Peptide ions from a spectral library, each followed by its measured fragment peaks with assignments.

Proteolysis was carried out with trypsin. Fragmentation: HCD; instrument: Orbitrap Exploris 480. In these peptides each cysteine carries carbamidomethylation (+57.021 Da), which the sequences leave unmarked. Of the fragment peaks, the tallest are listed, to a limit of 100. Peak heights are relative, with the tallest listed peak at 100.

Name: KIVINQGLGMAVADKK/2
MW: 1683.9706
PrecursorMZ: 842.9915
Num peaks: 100
101.1069 11 a1
110.0710 3
129.1021 100 y1-H2O
130.0861 6 y1-NH3
136.8513 3
147.1124 18 y1
169.0974 3
183.1490 19
185.1639 7 int(IV-CO)
197.1643 16
213.1604 8 int(IV)
214.1906 7 a2
224.1751 3 b2-H2O
226.1174 8
228.1344 7 int(IN)
242.1852 10 b2
243.1088 5 int(NQ)
244.1290 10 int(DK)
244.1647 4
248.1608 4
257.1961 7 y2-H2O
272.1693 3
275.2073 58 y2
297.1564 4
313.2588 7 a3
315.1663 4 int(ADK)
323.2435 7 b3-H2O
324.2311 4 b3-NH3
327.2031 5 int(VIN)
337.1866 3
341.2545 29 b3
358.1779 3
390.2340 13 y3
426.3417 16 a4
454.3378 20 b4
455.2654 3
461.2714 27 y4
511.2607 3
551.3558 9 b5-NH3
560.3422 11 y5
563.3268 4 b11++
568.3817 6 b5
585.4076 3
616.3226 10 y12++
631.3751 11 y6
672.8660 7 y13++
679.4157 7 b6-NH3
696.4467 12 b6
713.8937 3 y14-NH3++
714.3872 3
715.3467 4
722.4019 47 y14++
728.3924 3
744.3718 3
753.4634 4 b7
759.4374 10
762.4176 6 y7
769.9355 4 b15++
771.3991 3
778.3689 7
778.9434 27 y15++
779.4585 14
811.4321 3
819.4385 30 y8
821.4234 3
825.4824 10
825.9694 5
826.4265 5
833.4247 5
833.9907 26 p-H2O++
834.4808 68 p-NH3++
837.4064 3
866.5451 13 b8
923.5724 5 b9
932.5190 10 y9
971.5386 3 y10-H2O
989.5446 51 y10
1054.6028 9 b10
1070.5310 3
1100.5789 11 y11-NH3
1117.6001 20 y11
1118.6240 8
1125.6516 13 b11
1165.6080 3
1213.6503 3 y12-H2O
1214.6281 8 y12-NH3
1224.7128 24 b12
1231.6459 70 y12
1293.6454 3
1294.6458 5
1295.7599 14 b13
1327.7234 4
1344.7269 53 y13
1349.7742 3
1393.7760 3
1410.7772 39 b14
1426.7809 3 y14-NH3
1443.8024 31 y14
1538.8628 5 b15
1556.8990 6 y15
Conf.: 0.99

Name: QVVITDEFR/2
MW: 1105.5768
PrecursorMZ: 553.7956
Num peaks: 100
101.0707 14 a1
102.0548 6 immonium E
104.0527 9
110.0710 7
117.1020 6
120.0806 21 immonium F
129.0656 3
129.1020 18
130.0662 5
130.0860 6
136.0754 15
147.1125 16
155.1174 4
157.1330 5
158.0920 4 y1-NH3
165.0688 6
169.1332 4
173.0920 5
173.1282 24
175.0898 7
175.1186 20 y1
182.1284 30
183.1125 22
185.1296 4
185.1643 12 int(VI-CO)
187.1437 30 int(IT-CO)
191.0844 7
197.1281 5 int(IT-H2O)
199.1075 4
199.1801 8
200.1389 48 a2
201.0870 7
201.1229 16
203.0844 5
210.1232 25 b2-H2O
211.1062 8 b2-NH3
212.1024 3
213.1591 5 int(VI)
215.1385 11 int(IT)
219.0794 7
227.1015 6
227.1752 6
228.1338 41 b2
235.1189 7
242.1495 7
243.0755 5
246.1548 16
260.1022 5
274.1212 4
282.1806 4
290.1131 4
296.1595 4
309.1914 12 b3-H2O
310.1744 8 b3-NH3
322.1869 15 y2
327.2031 10 b3
328.1514 6
328.2251 4
343.2355 15
367.1966 3
446.2317 5
451.2288 15 y3
503.2937 3
506.2808 7
521.2972 4
538.2616 7
544.7899 48 p-H2O++
559.3199 6
566.2551 16 y4
632.3337 6
649.2901 4 y5-H2O
666.3193 14
667.3033 75 y5
703.3871 4
715.9094 3
716.3994 8
719.3839 3
722.3817 11
733.3734 7
761.4129 9
762.3571 3
777.3507 6
779.4034 16
780.3889 67 y6
793.4186 9
794.3812 19
815.4669 6
832.4568 13
846.4501 6
861.4503 3 y7-H2O
874.4979 10
878.4728 20
879.4572 100 y7
887.5086 5
903.5039 5
906.5104 4
907.4629 17
978.5259 7 y8
989.5063 3
1108.6095 14
Conf.: 0.99

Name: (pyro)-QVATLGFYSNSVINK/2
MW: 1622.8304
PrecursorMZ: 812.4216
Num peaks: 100
101.0710 32 immonium Q
102.0548 35
112.0508 24
120.0808 22 immonium F
129.1021 54 y1-H2O
130.0865 15 y1-NH3
133.0434 16
136.0752 26 immonium Y
147.1126 53 y1
152.0565 33
155.0820 15
157.1329 28
165.0695 21
173.1282 74
175.1193 22
183.1487 28
185.1286 16
186.0877 18
187.1444 19
189.1238 17
197.1283 19
199.1803 30
201.0869 19
201.1230 57
202.0827 16
211.1446 18
215.1396 20
227.1752 18
229.1185 17
230.1132 28
234.1445 14
261.1560 20 y2
273.1198 15
276.1009 42
300.1539 28
347.2299 17
365.1823 71 b4-H2O
371.1896 24
374.2398 17 y3
383.1914 47 b4
405.1443 53
411.1882 14
462.2540 17
478.2680 25 b5-H2O
496.2757 21 b5
500.2211 20
518.2305 24
553.2990 29 b6
585.3030 15
599.2939 24
600.3243 20
638.3004 15
650.6588 16
651.3267 16
671.3343 23
679.3267 18
682.3044 21
685.3516 17
699.3381 23
761.4127 34 y7
779.9127 33
784.4128 17
794.4092 18
795.3921 25
838.4113 18
870.4167 40
871.4476 72
898.4708 14
924.4777 32 y8
927.4671 16
932.5508 24
933.5508 32
949.5246 17
953.4304 32
958.0382 35
958.5416 88
966.4977 16
966.9836 17
975.4910 100
984.5573 27
990.4967 15
1015.0814 16
1045.6223 15
1046.6250 18
1052.5077 15
1063.5460 14
1071.5548 19 y9
1117.5768 16
1123.5254 24
1128.5676 79 y10
1132.5529 16
1136.5760 22
1198.6023 16
1237.6431 14
1238.6317 22
1241.6646 18 y11
1252.5931 21
1260.7534 15
1280.6466 23
1351.6984 23
Conf.: 0.99

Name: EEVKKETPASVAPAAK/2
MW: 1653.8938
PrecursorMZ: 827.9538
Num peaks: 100
129.1020 82 y1-H2O
129.1134 6
143.1176 8
147.1127 13 y1
155.0804 5
169.0964 5 int(PA)
171.0768 9
175.1187 7
203.1021 5
218.1493 16 y2
228.1698 23 int(VK)
240.1344 13 int(APA)
257.1978 11 int(KK)
258.1085 14
259.0909 30 b2
287.1335 6
338.1836 18
358.1595 21 b3
386.2392 100 y4
386.2980 7
429.2470 17
457.2775 35 y5
585.3284 11 y12++
596.3390 7 b5-H2O
614.3489 14 b5
617.2297 13
649.3762 31 y13++
683.2956 8
698.9135 31 y14++
702.3208 6
706.9980 5
707.3403 8
713.8117 8
716.8119 8
719.3826 6 b14++
722.0836 16
722.3307 23
725.3838 11 b6-H2O
730.3112 24
743.3980 18 b6
743.8414 10
744.0912 10
754.3386 14
754.8996 9 b15++
755.3913 12
763.4093 5
764.4032 40
764.8787 9
776.3633 6
776.6124 5
776.8721 9
781.8583 6
783.3791 7
784.4122 7
786.3533 47
786.6064 51
796.3856 5
796.8772 29
801.3890 8
806.4409 7
809.9535 7
810.4093 11
811.4795 45
818.9482 87 p-H2O++
820.3856 6
844.4460 21 b7
849.0695 5
849.4065 5
883.3797 16
886.7438 20
887.0727 19
887.4050 6
905.7472 7
906.0768 7
912.5129 36 y10
924.7562 13
925.0911 9
926.4280 5
949.4452 6
962.4465 34
962.7707 49
963.1044 12
1012.3959 18
1023.5455 6 y11-H2O
1039.0083 5
1041.5520 54 y11
1043.5842 5
1048.1387 13
1048.4738 20
1048.7889 7
1060.0005 14
1123.4568 6
1140.4733 19
1169.6462 45 y12
1180.6418 7
1198.6409 16 b11
1251.6622 9 b12-H2O
1269.6672 38 b12
1297.7611 9 y13
1325.5795 7
Conf.: 0.99